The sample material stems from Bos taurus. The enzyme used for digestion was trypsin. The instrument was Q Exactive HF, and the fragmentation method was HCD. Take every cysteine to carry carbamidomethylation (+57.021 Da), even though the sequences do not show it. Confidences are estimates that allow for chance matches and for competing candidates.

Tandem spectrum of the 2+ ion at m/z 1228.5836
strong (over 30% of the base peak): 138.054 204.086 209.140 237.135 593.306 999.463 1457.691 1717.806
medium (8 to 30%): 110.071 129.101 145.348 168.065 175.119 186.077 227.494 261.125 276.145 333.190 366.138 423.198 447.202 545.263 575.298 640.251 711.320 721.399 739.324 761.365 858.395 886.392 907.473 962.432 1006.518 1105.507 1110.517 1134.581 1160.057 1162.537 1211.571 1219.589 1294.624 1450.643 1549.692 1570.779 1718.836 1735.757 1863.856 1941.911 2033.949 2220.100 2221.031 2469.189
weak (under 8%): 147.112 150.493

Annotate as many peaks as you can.
147.11 y1
333.19 y2
593.31 y4
721.40 y5
907.47 y7
1006.52 y8
1134.58 y9
1294.62 y10
1457.69 y11
1570.78 y12
2033.95 y16
1110.52 y18^2
1160.06 y19^2
237.14 b2
423.20 b4
640.25 b6
739.32 b7
886.39 b8
999.46 b9
1162.54 b10
1450.64 b12
1549.69 b13
1735.76 b15
1863.86 b16
129.10 y1-18
575.30 y4-18
276.15 b3-18
209.14 a2
711.32 a7
858.40 a8
1219.59 p-18^2
261.13 int PY
447.20 int PYW
110.07 immonium H

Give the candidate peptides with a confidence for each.
  HVGEGCVFIYCQVGEKPYWK	99%

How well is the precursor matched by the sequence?
The error is +3.0 ppm, given a calculated m/z of 1228.5799.